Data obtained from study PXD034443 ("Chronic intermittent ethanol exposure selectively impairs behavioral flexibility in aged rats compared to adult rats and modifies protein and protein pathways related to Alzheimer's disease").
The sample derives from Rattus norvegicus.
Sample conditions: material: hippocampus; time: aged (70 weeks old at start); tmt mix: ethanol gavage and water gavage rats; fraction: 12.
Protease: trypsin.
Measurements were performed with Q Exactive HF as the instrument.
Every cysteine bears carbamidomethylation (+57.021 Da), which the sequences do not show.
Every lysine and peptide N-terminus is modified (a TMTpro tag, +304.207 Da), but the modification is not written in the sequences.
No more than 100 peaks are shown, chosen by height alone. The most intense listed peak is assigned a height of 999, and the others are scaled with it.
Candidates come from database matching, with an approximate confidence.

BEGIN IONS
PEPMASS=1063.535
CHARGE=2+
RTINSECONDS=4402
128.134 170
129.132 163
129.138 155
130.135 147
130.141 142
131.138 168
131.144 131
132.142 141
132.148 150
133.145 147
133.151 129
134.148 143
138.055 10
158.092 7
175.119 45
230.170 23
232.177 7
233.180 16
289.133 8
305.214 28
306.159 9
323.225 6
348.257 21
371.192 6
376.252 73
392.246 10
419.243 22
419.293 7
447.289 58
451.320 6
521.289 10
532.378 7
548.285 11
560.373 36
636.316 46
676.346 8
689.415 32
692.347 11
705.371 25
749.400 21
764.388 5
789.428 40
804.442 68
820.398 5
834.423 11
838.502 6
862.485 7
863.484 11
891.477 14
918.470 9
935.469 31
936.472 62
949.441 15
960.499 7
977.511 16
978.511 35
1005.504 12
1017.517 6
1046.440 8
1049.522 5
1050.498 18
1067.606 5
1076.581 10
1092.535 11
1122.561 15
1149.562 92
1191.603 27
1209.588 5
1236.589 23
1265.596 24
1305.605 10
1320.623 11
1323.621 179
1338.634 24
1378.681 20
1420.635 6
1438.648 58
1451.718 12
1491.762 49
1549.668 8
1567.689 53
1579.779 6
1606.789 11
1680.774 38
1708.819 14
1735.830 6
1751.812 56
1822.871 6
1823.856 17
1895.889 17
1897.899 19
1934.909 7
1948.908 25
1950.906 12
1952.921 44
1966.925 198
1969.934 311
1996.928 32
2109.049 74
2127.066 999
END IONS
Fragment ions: y_1 at 175.12, y_6 at 692.35, y_8 at 834.42, y_9 at 935.47, y_10 at 1050.50, y_11 at 1149.56, b_1 at 392.25, b_2 at 521.29, b_3 at 636.32, b_4 at 749.40, b_5 at 862.49, b_6 at 977.51, b_7 at 1076.58, b_8 at 1191.60, b_12 at 1491.76, y_1-NH3 at 158.09, intact tag at 305.21, reporter at 128.13, reporter at 129.13, reporter at 129.14, reporter at 130.14, reporter at 130.14, reporter at 131.14, reporter at 131.14, reporter at 132.14, reporter at 132.15, reporter at 133.15, reporter at 133.15, reporter at 134.15
ID: SEDLLDVDTAAGGFQQR (prob. 0.90)
Modifications: only the fixed ones
Calculated monoisotopic mass: 2125.0612 Da
Share of listed intensity explained: 42%
Bonds covered: 12 of 16
Taxon: Rattus norvegicus